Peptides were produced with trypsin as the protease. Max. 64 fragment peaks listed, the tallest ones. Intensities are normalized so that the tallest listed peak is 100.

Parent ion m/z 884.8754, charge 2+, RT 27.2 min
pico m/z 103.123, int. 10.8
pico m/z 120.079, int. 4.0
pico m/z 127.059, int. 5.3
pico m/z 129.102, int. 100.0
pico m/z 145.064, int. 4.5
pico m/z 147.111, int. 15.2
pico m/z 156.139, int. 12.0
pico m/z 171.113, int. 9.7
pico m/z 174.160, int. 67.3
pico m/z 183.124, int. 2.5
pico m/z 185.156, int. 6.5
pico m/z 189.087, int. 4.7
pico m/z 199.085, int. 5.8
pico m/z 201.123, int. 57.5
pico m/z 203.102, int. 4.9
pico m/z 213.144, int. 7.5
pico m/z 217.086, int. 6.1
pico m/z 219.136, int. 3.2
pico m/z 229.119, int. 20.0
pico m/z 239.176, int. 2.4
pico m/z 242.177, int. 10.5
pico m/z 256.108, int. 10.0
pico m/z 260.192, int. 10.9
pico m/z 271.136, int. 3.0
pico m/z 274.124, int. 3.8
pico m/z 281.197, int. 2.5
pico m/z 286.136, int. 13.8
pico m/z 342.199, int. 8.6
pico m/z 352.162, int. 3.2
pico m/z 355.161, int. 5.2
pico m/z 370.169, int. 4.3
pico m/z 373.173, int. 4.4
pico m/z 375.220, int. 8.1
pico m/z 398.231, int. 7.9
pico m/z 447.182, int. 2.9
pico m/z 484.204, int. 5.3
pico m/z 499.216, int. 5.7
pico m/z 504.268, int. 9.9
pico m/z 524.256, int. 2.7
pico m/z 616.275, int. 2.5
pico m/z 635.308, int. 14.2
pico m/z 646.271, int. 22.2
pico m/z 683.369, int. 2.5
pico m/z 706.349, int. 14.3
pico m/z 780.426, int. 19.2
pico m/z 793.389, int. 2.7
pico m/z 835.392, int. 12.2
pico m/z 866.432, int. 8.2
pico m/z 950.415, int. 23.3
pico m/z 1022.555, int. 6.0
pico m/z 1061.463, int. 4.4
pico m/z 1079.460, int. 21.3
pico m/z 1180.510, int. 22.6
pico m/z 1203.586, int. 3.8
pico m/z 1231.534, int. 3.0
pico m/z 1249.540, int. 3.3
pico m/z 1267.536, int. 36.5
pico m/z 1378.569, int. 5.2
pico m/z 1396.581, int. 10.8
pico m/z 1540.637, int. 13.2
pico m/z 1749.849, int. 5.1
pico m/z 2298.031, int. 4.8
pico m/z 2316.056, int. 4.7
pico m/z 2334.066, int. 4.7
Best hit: DIGSESTEDQ[Deamidated]AMEDIK
Est. probability: 99%
Close rivals: n/a
Elemental formula: C70H113N17O34S; Precursor mass error: +0.3 ppm; Share of listed intensity explained: 60%; Bond coverage: 14 of 15; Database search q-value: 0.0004; Order taken from the database: D1-I2
Marked peaks: 147.111 y1, 260.192 y2, 375.220 y3, 504.268 y4, 635.308 y5, 706.349 y6, 835.392 y7, 950.415 y8, 1079.460 y9, 1180.510 y10, 1267.536 y11, 1396.581 y12, 1540.637 y14, 229.119 b2, 286.136 b3, 373.173 b4, 129.102 y1-H2O, 1061.463 y9-H2O, 1249.540 y11-H2O, 1378.569 y12-H2O, 355.161 b4-H2O, 484.204 b5-H2O, 201.123 a2, 171.113 int(IG), 189.087 int(ST)